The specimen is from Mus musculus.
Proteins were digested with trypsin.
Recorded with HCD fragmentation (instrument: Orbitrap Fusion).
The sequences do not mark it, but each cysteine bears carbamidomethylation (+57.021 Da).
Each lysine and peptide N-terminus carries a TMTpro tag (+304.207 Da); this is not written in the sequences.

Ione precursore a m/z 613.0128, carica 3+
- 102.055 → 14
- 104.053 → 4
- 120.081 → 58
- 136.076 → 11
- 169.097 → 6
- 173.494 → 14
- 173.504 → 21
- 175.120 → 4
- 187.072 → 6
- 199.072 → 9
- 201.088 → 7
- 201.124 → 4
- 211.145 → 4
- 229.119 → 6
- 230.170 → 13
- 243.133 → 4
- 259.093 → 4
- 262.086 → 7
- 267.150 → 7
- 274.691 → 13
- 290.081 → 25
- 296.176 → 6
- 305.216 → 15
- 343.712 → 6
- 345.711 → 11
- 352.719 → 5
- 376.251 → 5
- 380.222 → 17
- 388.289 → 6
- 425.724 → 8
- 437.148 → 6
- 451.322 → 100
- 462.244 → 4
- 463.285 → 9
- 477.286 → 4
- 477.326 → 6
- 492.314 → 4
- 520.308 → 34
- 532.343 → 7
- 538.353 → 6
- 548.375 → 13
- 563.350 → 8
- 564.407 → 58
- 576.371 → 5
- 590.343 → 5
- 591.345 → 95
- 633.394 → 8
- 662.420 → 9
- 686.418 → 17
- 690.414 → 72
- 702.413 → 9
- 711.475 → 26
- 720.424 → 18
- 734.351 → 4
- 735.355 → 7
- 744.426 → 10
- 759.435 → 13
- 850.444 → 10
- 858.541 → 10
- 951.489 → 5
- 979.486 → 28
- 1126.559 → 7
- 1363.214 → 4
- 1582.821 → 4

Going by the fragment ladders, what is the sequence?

Neutral precursor mass: 1836.017 Da, from m/z 613.0128 at charge 3+.

The y-ion series, read from the C-terminus, with a start of 19.018 (water plus a proton):
y1 451.322: +432.304 = K(+304.21)
y2 564.407: +113.085 = L/I
y3 711.475: +147.068 = F
y4 858.541: +147.066 = F
What remains between the final y ion and the whole peptide (MH+)? 978.48 = a stretch that the mass alone does not identify

b series from the N-terminal end, starting value H+ (1.007):
b 520.308: +519.301 = tentatively N + T, or Q + S, after taking off the terminal +304.21, order unknown
b 591.345: +71.037 = A
b 690.414: +99.069 = V
b 850.444: +160.030 = C(+57.02)
b 979.486: +129.042 = E
b 1126.559: +147.073 = F
The last b ion falls 692.45 short of MH+ minus water, which corresponds to a stretch that the mass alone does not identify

The steps fix [gap 519.301]AVCEFFLK, where a mass stands for residues that they leave open. Read L as L or I.

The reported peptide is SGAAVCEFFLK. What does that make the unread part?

The gap of 519.301 is (tmtpro)-SGA, calculated 519.298.
Peptide mass: 1836.010 Da (calculated).

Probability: 0.99
Ion assignments:
mz,ion
451.322,y(1)
564.407,y(2)
711.475,y(3)
858.541,y(4)
520.308,b(3)
591.345,b(4)
690.414,b(5)
850.444,b(6)
979.486,b(7)
1126.559,b(8)
492.314,a(3)
563.350,a(4)
662.420,a(5)
951.489,a(7)
262.086,int. CE-CO
290.081,int. CE
437.148,int. CEF
102.055,immonium E
120.081,immonium F
305.216,intact tag